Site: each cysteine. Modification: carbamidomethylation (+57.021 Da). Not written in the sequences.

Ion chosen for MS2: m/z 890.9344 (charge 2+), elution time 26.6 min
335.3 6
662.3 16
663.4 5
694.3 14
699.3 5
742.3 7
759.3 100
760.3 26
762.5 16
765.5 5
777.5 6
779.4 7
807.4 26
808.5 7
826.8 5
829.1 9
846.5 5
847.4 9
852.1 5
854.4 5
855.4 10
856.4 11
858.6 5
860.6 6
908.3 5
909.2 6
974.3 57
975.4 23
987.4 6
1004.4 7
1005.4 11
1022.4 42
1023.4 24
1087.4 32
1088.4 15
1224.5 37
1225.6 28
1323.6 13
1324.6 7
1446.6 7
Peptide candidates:
1) KEAEVHLTNPPTECR	high, 99%
Modified residues: only the fixed ones
Precursor error: -1.8 ppm
Peak annotations: y2 = 335.3; y5 = 662.3; y6 = 759.3; y8 = 974.3; y9 = 1087.4; y10 = 1224.5; y11 = 1323.6; y13++ = 762.5; y14++ = 826.8; b6 = 694.3; b7 = 807.4; b8 = 908.3; b9 = 1022.4; b13 = 1446.6; y6-NH3 = 742.3; y7-H2O = 855.4; y7-NH3 = 856.4; b9-H2O = 1004.4; b9-NH3 = 1005.4; a7 = 779.4; y5 M+1 = 663.4; y6 M+1 = 760.3; b7 M+1 = 808.5; y8 M+1 = 975.4; b9 M+1 = 1023.4; y9 M+1 = 1088.4; y10 M+1 = 1225.6; y11 M+1 = 1324.6

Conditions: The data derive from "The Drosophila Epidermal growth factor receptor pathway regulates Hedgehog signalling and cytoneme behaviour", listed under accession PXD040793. Taxonomy: Drosophila melanogaster. Sample conditions: material: whole larvae; genotype: act-Gal4, Gal80ts > UAS-Ihog-RFP; treatment: RFP-Trap pull-down of Ihog-RFP; time: 18 h transgene expression; extract: RFP-Trap immunoprecipitate. Proteolysis: trypsin. Instrument used: LTQ Orbitrap Velos. Fragmentation used: CID. Fragment m/z values are accurate only to about 0.5.